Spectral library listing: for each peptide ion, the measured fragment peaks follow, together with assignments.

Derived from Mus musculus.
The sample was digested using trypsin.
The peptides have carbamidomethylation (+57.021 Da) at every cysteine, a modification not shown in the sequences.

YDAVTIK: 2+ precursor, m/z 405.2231
101.071 <0.17>
102.055 <0.09>
104.017 <0.09>
104.053 <0.05>
110.072 <0.35>
120.081 <0.74>
129.066 <0.09>
129.102 <0.61> y1-H2O+
130.086 <0.24> y1-NH3+
136.076 <1.00> immonium Y
141.102 <0.06>
143.118 <0.45>
147.044 <0.06>
147.059 <0.12>
147.113 <0.51> y1+
169.133 <0.13>
171.113 <0.07>
175.119 <0.27>
181.097 <0.07>
183.113 <0.06>
187.144 <0.07>
195.113 <0.06>
197.128 <0.08>
201.123 <0.11>
209.092 <0.10>
211.107 <0.06>
215.139 <0.06>
218.150 <0.06>
233.092 <0.08>
249.098 <0.07>
251.102 <0.09> a2+
260.196 <0.09> y2+
267.109 <0.11>
272.164 <0.05>
279.097 <0.09> b2+
294.181 <0.06>
303.112 <0.09>
312.190 <0.07>
335.149 <0.08>
336.132 <0.07>
336.202 <0.05>
343.233 <0.17> y3-H2O+
361.247 <0.13> y3+
369.176 <0.09>
369.225 <0.17>
387.188 <0.14> int(DAVT)
407.166 <0.10>
425.178 <0.08>
426.181 <0.08>
433.239 <0.07>
440.286 <0.22>
441.289 <0.23>
448.232 <0.13>
458.203 <0.08>
530.295 <0.07>
531.351 <0.17> y5+
572.253 <0.06>
573.255 <0.06>
582.380 <0.08>
624.365 <0.05>
628.349 <0.08>
646.375 <0.23> y6+
678.339 <0.10>
807.380 <0.08>
Confidence: 98%

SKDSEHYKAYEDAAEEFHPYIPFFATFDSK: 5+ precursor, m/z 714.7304
103.054 <0.05>
110.072 <0.13> immonium H
120.081 <1.00> immonium F
129.102 <0.21> y1-H2O+
136.076 <0.10> immonium Y
147.113 <0.05> y1+
171.113 <0.03>
191.118 <0.04> int(FA-CO)
201.124 <0.05>
216.134 <0.07> b2+
217.135 <0.15> int(PF-CO)
219.113 <0.03> int(FA)
221.129 <0.04>
233.128 <0.05> int(PY-CO)
234.145 <0.24> y2+
245.128 <0.08> int(PF)
261.123 <0.10> int(PY)
331.162 <0.04> b3+
349.172 <0.11> y3+
364.151 <0.04> int(AYE)
374.207 <0.05> int(PYI)
399.194 <0.04> y7-H2O++
496.240 <0.16> y4+
523.748 <0.03> b9++
530.261 <0.06> y9++
597.288 <0.33> y5+
605.280 <0.06> b10++
650.312 <0.08> y6-H2O+
668.325 <0.43> y6+
669.802 <0.06> b11++
684.296 <0.04> b6+
704.310 <0.04>
727.312 <0.09> b12++
745.662 <0.04> b19+++
745.994 <0.06> b19+++ M+1
762.833 <0.12> b13++
772.478 <0.04>
790.681 <0.25>
797.381 <0.07> y7-H2O+
798.355 <0.09> b14++
800.013 <0.40> b20+++
815.392 <0.37> y7+
828.375 <0.17>
829.367 <0.04>
837.710 <0.42> b21+++
847.363 <0.04> b7+
862.872 <0.05> b15++
870.071 <0.03>
870.394 <0.05>
927.391 <0.06> b16++
962.461 <0.08> y8+
987.458 <0.04>
1000.932 <0.07> b17++
1055.453 <0.03>
1059.511 <0.08> y9+
1060.487 <0.04>
1069.460 <0.16> b18++
1098.662 <0.03>
1114.663 <0.04>
1199.520 <0.06> b20++
1242.064 <0.04>
1256.063 <0.19> b21++
1378.125 <0.04> b23++
1379.101 <0.03>
Confidence: 99%